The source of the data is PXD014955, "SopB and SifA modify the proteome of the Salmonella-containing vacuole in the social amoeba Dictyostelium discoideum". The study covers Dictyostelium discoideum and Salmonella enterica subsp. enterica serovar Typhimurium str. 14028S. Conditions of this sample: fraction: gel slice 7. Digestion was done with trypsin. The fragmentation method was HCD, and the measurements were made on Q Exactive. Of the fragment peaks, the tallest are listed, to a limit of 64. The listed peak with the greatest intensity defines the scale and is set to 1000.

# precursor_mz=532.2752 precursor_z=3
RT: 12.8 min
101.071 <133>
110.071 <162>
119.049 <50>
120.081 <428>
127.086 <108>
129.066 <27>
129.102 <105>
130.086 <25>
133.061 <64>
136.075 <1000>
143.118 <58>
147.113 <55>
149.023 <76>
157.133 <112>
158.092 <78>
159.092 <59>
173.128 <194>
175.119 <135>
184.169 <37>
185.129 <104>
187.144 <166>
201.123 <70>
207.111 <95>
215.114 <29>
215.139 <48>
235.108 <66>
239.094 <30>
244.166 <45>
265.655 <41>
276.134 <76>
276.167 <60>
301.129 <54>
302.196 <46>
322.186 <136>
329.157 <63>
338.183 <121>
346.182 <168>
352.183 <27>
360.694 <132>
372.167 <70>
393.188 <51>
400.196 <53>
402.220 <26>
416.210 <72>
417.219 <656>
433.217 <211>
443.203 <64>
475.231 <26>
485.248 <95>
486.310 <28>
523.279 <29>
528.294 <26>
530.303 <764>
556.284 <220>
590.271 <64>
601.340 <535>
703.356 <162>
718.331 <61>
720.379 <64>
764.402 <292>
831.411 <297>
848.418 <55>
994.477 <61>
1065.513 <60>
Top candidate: IAHYAFQYALANGR
Confidence in the match: 0.99
Could also be: none
Molecular formula: C74H107N21O19; Calculated mass: 1593.8052 Da; Backbone bonds with an ion: 11 of 13; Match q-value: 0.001; Protein: Isocitrate dehydrogenase [NAD] regulatory subunit A, mitochondrial (idhA, Q55BI2); Position in protein: 165-178; Measured neutral mass: 1593.804 Da
Peak assignments:
101.071 <133> (imm(Q))
110.071 <162> (imm(H))
119.049 <50> (unassigned)
120.081 <428> (imm(F))
127.086 <108> (unassigned)
129.066 <27> (unassigned)
129.102 <105> (unassigned)
130.086 <25> (unassigned)
133.061 <64> (unassigned)
136.075 <1000> (imm(Y))
143.118 <58> (unassigned)
147.113 <55> (unassigned)
149.023 <76> (unassigned)
157.133 <112> (a(2))
158.092 <78> (y(1)-NH3)
159.092 <59> (unassigned)
173.128 <194> (unassigned)
175.119 <135> (y(1))
184.169 <37> (unassigned)
185.129 <104> (b(2))
187.144 <166> (unassigned)
201.123 <70> (unassigned)
207.111 <95> (int. YA-CO)
215.114 <29> (y(2)-NH3)
215.139 <48> (unassigned)
235.108 <66> (int. YA)
239.094 <30> (unassigned)
244.166 <45> (unassigned)
265.655 <41> (y(5)^2)
276.134 <76> (int. FQ)
276.167 <60> (unassigned)
301.129 <54> (int. HY)
302.196 <46> (unassigned)
322.186 <136> (b(3))
329.157 <63> (y(3)-NH3)
338.183 <121> (unassigned)
346.182 <168> (y(3))
352.183 <27> (b(6)^2)
360.694 <132> (unassigned)
372.167 <70> (int. AHY)
393.188 <51> (unassigned)
400.196 <53> (y(4)-NH3)
402.220 <26> (unassigned)
416.210 <72> (b(7)^2)
417.219 <656> (y(4))
433.217 <211> (unassigned)
443.203 <64> (int. AHYA)
475.231 <26> (unassigned)
485.248 <95> (b(4))
486.310 <28> (unassigned)
523.279 <29> (unassigned)
528.294 <26> (a(5))
530.303 <764> (y(5))
556.284 <220> (b(5))
590.271 <64> (unassigned)
601.340 <535> (y(6))
703.356 <162> (b(6))
718.331 <61> (unassigned)
720.379 <64> (unassigned)
764.402 <292> (y(7))
831.411 <297> (b(7))
848.418 <55> (unassigned)
994.477 <61> (b(8))
1065.513 <60> (b(9))